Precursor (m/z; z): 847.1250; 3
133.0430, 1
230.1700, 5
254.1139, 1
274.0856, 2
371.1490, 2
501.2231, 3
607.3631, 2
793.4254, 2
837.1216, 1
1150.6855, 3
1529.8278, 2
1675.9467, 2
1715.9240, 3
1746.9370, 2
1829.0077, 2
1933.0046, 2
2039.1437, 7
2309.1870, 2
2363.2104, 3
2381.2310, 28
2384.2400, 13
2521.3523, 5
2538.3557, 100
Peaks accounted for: y4 = 607.3631, y6 = 793.4254, y7 = 1150.6855, y10 = 1529.8278, y12 = 1715.9240, y13 = 1829.0077, y15 = 2039.1437, b2 = 274.0856, b4 = 501.2231, b13 = 1746.9370, b15 = 1933.0046, imm C(cam) = 133.0430, whole tag = 230.1700
Suggested sequence: [Acetyl]-AC[Carbamidomethyl]ARPLISVYSEK[TMT6plex]GESSGK[TMT6plex] (fairly confident)
Chemical formula: C104[13C]8H185N27[15N]2O35S
Error: +0.6 ppm
Matched intensity: 19%
Bonds covered: 8 of 18
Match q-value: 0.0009
Neutral mass: 2538.353 Da
Residues the ladder does not order: A1-C2, A3-R4, P5-L6, S8-V9, Y10-E12, G14-E15, S16-K19

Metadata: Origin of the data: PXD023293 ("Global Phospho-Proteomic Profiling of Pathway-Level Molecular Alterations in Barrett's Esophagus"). Biological source: Homo sapiens. Conditions of this sample: material: esophageal biopsy; multiplexed: Barrett's esophagus, paired adjacent normal and non-Barrett's control biopsies. Digestion enzyme: trypsin. Instrument of acquisition: Q Exactive HF-X. Fragment peaks have been charge-reduced to 1+ wherever their charge could be determined.